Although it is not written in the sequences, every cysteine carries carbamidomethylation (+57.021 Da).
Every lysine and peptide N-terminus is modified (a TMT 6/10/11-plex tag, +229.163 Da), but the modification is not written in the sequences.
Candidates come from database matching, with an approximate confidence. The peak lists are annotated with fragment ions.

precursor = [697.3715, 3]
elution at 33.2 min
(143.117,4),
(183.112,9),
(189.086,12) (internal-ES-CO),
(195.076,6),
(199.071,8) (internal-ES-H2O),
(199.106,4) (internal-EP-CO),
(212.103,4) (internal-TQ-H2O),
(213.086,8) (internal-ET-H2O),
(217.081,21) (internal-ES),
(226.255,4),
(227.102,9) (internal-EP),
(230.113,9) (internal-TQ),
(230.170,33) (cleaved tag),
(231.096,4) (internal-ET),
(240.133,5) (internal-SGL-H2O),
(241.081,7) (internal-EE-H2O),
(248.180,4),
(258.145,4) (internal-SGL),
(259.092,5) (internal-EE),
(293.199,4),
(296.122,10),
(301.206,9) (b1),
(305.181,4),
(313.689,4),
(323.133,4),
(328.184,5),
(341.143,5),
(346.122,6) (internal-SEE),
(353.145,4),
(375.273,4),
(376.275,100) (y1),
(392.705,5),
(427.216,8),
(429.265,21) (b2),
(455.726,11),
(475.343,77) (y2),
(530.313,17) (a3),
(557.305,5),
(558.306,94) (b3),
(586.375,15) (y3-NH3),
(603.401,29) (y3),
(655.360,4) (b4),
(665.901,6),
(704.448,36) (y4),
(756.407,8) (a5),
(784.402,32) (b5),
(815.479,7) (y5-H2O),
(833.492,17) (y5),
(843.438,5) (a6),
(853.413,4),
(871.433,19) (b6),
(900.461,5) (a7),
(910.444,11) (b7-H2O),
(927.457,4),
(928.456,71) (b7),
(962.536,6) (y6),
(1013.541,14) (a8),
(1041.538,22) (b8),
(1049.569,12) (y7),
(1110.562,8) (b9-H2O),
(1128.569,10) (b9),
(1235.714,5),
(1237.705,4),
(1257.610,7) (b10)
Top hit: AQEPESGLSEETQVK 99%
Mods: only the fixed ones
Chemical formula: C83[13C]8H150N20[15N]2O33
Precursor mass error: -0.9 ppm
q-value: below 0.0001
Protein: DNA-dependent protein kinase catalytic subunit (PRKDC, P78527)
Residues: 4091-4105

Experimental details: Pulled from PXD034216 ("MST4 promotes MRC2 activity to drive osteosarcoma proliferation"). Sample species: Homo sapiens. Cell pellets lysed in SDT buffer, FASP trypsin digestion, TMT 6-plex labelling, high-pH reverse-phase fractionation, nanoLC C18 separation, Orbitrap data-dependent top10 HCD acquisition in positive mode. Experimental condition: strain: SaOS-2; material: osteosarcoma cells; tmt mix: MST4 overexpression and empty vector control, three replicates each. The protease used was trypsin. The instrument in this experiment was Orbitrap Fusion; ions were fragmented by HCD.